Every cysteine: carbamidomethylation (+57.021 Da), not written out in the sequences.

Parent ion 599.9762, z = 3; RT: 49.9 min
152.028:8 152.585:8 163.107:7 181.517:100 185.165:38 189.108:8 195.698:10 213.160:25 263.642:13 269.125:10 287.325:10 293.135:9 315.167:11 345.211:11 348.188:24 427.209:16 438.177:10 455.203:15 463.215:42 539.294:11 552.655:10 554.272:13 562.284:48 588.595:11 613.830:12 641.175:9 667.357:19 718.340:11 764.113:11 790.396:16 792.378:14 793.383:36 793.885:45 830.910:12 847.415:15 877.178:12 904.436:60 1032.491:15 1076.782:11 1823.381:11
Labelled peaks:
y4	348.188
y5	463.215
y6	562.284
y8	790.396
y9	847.415
y10	904.436
y11	1032.491
y16++	793.383
b2	213.160
b6	667.357
a2	185.165
internal PNG	269.125
internal PNGW	455.203
internal PNGWV	554.272
y16++ isotope	793.885
Possible identities:
* IVPNGWVQGGDIVDGSGK (99%)
Modifications: none; Monoisotopic mass: 1796.9057 Da; Error: +0.6 ppm; Matched intensity: 54%; Bond coverage: 9 of 17; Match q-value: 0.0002; Observed mass: 1796.907 Da; Stretches of unproven order: I1-V2, P3-W6, D11-I12, G15-K18

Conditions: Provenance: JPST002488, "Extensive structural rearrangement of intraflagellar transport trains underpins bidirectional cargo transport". The specimen is from Chlamydomonas reinhardtii. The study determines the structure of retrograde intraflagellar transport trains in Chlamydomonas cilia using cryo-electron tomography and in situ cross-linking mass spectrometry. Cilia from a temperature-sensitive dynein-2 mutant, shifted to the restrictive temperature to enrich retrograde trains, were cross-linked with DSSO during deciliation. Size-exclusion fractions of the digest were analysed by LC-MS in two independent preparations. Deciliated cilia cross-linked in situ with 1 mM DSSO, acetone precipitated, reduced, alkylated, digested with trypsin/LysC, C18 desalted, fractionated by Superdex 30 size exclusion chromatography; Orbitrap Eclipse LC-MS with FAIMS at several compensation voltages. Sample details: strain: CC-4422 (dhc1b-3, mt+); genotype: dhc1b-3 temperature-sensitive dynein-2 heavy chain mutant; material: cilia; treatment: 34 °C for 10 hours, in situ DSSO cross-linking; medium: Tris-acetate-phosphate (TAP); extract: DSSO cross-linked peptides, size exclusion chromatography fraction; fraction: SEC C4. Enzyme used for proteolysis: trypsin. MS/MS acquired on Orbitrap Eclipse.